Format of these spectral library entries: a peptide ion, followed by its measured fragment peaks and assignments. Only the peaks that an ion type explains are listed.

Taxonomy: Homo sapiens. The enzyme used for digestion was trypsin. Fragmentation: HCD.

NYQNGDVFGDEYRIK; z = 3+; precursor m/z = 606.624
101.07 18 Q immonium
102.06 31 E immonium
120.08 85 F immonium
129.10 29 y1-H2O
130.09 17 y1-NH3
136.08 85 Y immonium
147.11 39 y1
250.12 100 a2
261.09 10 b2-NH3
278.12 20 b2
287.10 17 int(NGD)
292.13 8 int(YQ)
320.12 8 int(FGD)
514.27 25 y8^2+
563.80 15 y9^2+
579.36 20 y4
649.83 14 y11^2+
698.33 10 y12-NH3^2+
706.85 30 y12^2+
708.40 20 y5
761.87 20 y13-H2O^2+
762.37 52 y13-NH3^2+
770.88 16 y13^2+
852.40 9 y14^2+
880.46 55 y7
1027.53 44 y8
1126.59 12 y9
Reliability: firm, 99%

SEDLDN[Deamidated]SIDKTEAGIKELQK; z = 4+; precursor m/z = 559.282
101.07 13 Q immonium
102.06 23 E immonium
129.10 100 y1-H2O
130.09 24 y1-NH3
147.11 30 y1
189.09 96 a2
217.08 49 b2
258.14 14 y2-NH3
275.17 8 y2
332.11 22 b3
388.25 10 y3
499.28 9 y4-H2O
517.30 13 y4
645.40 15 y5
680.38 10 y12^2+
780.44 14 y14^2+
815.50 13 y7
837.95 20 y15^2+
895.46 15 y16^2+
1116.63 10 y10
Reliability: firm, 99%